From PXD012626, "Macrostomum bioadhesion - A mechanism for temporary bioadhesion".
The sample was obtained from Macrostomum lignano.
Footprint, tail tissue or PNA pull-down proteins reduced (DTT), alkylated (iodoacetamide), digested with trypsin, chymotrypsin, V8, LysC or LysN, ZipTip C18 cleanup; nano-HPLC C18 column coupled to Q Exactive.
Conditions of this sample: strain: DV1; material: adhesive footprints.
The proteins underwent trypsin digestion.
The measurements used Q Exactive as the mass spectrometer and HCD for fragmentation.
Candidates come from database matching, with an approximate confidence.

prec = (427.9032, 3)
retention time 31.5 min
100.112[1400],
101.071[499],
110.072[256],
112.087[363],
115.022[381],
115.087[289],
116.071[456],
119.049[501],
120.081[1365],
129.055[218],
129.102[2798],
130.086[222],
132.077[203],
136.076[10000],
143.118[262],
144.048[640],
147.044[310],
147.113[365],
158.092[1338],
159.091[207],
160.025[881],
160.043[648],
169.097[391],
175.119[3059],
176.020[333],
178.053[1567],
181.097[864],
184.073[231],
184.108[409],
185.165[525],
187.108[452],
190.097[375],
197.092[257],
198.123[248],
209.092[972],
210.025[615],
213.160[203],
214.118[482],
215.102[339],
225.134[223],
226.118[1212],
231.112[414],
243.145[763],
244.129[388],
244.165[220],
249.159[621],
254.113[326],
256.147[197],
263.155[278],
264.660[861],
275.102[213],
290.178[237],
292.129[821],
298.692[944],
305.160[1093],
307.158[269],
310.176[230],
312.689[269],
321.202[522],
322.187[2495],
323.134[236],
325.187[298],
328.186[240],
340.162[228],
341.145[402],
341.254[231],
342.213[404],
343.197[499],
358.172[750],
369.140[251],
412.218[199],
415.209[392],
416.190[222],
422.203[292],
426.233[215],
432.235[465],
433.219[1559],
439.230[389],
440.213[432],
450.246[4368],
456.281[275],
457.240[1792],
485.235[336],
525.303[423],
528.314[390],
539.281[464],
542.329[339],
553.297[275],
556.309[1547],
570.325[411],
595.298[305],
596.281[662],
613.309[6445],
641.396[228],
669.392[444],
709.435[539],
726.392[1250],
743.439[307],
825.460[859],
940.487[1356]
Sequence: VNKDVLYQFR
Confidence: 99%
Modifications: none | Calculated monoisotopic mass: 1280.6877 Da | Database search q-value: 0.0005 | Measured neutral mass: 1280.688 Da
Fragment assignments: y(1) at 175.119 | y(2) at 322.187 | y(3) at 450.246 | y(4) at 613.309 | y(4)²⁺ at 307.158 | y(5) at 726.392 | y(6) at 825.460 | y(7) at 940.487 | b(2) at 214.118 | b(3) at 342.213 | b(4) at 457.240 | b(5) at 556.309 | b(6) at 669.392 | y(1)-NH3 at 158.092 | y(2)-NH3 at 305.160 | y(3)-H2O at 432.235 | y(3)-NH3 at 433.219 | y(4)-H2O at 595.298 | y(4)-NH3 at 596.281 | b(2)-NH3 at 197.092 | b(3)-NH3 at 325.187 | b(4)-H2O at 439.230 | b(4)-NH3 at 440.213 | b(5)-NH3 at 539.281 | a(5) at 528.314 | a(6) at 641.396 | internal-VL-CO at 185.165 | internal-DV-CO at 187.108 | internal-VL at 213.160 | internal-DV at 215.102 | internal-NK at 243.145 | internal-KD at 244.129 | internal-YQ at 292.129 | internal-DVL at 328.186 | internal-KDV at 343.197 | internal-NKD at 358.172 | internal-KDVL at 456.281 | imm(Q) at 101.071 | imm(R-NH3) at 112.087 | imm(F) at 120.081 | imm(Y) at 136.076